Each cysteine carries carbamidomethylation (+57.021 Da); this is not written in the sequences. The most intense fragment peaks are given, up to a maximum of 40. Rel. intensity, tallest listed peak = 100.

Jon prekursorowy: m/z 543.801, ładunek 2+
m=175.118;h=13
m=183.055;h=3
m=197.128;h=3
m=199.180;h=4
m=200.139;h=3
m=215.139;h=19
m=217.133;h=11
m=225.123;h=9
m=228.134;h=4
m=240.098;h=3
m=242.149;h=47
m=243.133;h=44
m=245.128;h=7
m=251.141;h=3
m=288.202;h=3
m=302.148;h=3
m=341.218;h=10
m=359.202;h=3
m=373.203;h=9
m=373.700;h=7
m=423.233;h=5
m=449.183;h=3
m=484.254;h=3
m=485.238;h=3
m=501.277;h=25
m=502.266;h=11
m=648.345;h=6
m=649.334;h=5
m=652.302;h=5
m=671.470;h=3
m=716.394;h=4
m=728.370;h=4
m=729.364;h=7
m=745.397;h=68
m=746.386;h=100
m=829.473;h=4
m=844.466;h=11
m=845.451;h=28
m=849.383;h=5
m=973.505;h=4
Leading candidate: IQVPFPTQ(+0.98)R [95%]
Modified residues: deamidation on Q8 | Chemical formula: C50H79N13O14 | Monoisotopic mass: 1085.5869 Da | Share of listed intensity explained: 56% | Order taken from the database: P6-Q8
Fragment assignments:
175.118 → y1
197.128 → VP internal
200.139 → QV-CO internal
217.133 → PF-CO internal
225.123 → b2-NH3
228.134 → QV internal
242.149 → b2
245.128 → PF internal
341.218 → b3
373.700 → y6++
423.233 → y7++
484.254 → y4-H2O
485.238 → y4-NH3
502.266 → y4
649.334 → y5
728.370 → y6-H2O
729.364 → y6-NH3
746.386 → y6
845.451 → y7
973.505 → y8

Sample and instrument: Species sampled: Homo sapiens. The sample: run type: fraction series; strain: Jurkat; material: cell lysate; extract: ubiquitinated peptides (COFRADIC enrichment); method: Q Exactive. Proteins were cut into peptides with trypsin. The fragmentation method was HCD.